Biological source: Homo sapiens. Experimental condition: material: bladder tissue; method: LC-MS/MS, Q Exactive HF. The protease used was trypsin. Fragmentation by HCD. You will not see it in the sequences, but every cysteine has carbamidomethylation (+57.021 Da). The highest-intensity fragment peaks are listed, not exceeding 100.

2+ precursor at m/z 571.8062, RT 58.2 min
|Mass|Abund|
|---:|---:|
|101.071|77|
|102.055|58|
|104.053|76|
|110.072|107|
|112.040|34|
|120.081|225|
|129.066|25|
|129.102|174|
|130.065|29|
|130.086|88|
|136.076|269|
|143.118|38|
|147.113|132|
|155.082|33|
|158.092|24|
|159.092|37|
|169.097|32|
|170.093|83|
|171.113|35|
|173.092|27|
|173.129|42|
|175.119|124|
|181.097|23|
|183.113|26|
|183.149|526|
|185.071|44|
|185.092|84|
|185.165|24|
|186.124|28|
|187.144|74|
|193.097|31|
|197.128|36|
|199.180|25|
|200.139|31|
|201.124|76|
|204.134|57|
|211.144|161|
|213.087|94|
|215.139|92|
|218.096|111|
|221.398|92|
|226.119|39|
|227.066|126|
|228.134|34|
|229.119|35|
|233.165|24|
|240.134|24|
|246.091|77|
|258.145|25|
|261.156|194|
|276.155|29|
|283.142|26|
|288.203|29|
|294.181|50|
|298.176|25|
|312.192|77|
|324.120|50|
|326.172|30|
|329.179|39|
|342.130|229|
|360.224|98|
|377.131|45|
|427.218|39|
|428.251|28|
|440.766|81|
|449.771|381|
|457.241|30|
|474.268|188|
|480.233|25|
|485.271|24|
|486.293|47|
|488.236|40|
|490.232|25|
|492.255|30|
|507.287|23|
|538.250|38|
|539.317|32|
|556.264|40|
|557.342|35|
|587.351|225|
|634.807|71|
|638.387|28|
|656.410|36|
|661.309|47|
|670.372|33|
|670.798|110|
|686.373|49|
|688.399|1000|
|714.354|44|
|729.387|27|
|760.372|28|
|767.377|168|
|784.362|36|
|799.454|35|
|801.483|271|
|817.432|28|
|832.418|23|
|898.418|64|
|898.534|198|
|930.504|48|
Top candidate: [+42.0106]-SDPITLNVGGK, 0.99
Elemental formula: C49H83N13O18
Precursor mass error: -0.0 ppm
Backbone bonds with an ion: 10 of 10
From protein: BTB/POZ domain-containing protein KCTD21 (KCTD21, Q4G0X4)
Residues: 2-12
Residues the ladder does not order: none
Labelled peaks: a1 (102.055), y1-H2O (129.102), y1-NH3 (130.086), y1 (147.113), internal PI-CO (183.149), internal DP-CO (185.092), y2-H2O (186.124), internal IT-CO (187.144), internal IT-H2O (197.128), internal LN-CO (200.139), y2 (204.134), internal PI (211.144), internal DP (213.087), internal IT (215.139), b2-H2O (227.066), internal LN (228.134), y3 (261.156), y6++ (294.181), internal PIT (312.192), b3-H2O (324.120), internal DPI (326.172), internal TLN (329.179), b3 (342.130), y4 (360.224), internal DPIT (427.218), internal TLNV (428.251), y9-H2O++ (440.766), y9++ (449.771), y5-NH3 (457.241), y5 (474.268), y10++ (507.287), b5-H2O (538.250), internal PITLN (539.317), b5 (556.264), y6 (587.351), internal PITLNV (638.387), y7 (688.399), y8 (801.483), y9 (898.534)